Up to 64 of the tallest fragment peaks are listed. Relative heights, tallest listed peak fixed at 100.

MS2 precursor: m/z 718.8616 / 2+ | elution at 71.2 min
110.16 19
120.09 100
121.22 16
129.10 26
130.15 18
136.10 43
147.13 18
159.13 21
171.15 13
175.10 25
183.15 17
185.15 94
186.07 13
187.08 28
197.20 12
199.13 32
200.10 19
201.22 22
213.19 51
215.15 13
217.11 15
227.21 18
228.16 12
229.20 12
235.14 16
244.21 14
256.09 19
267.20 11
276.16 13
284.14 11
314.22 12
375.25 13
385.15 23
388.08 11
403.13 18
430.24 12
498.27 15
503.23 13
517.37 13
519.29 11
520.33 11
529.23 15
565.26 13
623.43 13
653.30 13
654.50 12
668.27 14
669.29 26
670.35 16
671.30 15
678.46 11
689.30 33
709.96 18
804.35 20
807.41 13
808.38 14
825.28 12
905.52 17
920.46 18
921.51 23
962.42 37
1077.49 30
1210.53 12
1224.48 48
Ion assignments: 175.10 = y1 | 276.16 = y2 | 375.25 = y3 | 503.23 = y4 | 689.30 = y5 | 804.35 = y6 | 905.52 = y7 | 962.42 = y8 | 1077.49 = y9 | 1224.48 = y10 | 213.19 = b2 | 185.15 = a2 | 709.96 = precursor-H2O++ | 120.09 = F immonium | 159.13 = W immonium
Proposed peptides:
1) IVFDGTDWQVTR [99%]
Calculated monoisotopic mass: 1435.7096 Da
Mass error: -0.6 ppm
Explained intensity: 40%
Backbone bonds with an ion: 10 of 11
Observed mass: 1435.709 Da
Stretches of unproven order: I1-V2

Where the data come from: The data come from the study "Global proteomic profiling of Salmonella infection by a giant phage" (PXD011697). Sample origin: Salmonella phage SPN3US. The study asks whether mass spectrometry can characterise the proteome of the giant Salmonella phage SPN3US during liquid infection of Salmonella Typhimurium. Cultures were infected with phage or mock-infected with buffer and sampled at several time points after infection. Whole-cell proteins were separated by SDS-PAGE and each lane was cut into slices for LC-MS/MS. Conditions of this sample: material: cells; medium: M9CA medium with glucose. Cleavage enzyme: trypsin. The measurements were made on Orbitrap Fusion Lumos. The fragment scans are low resolution (about ±0.5 m/z).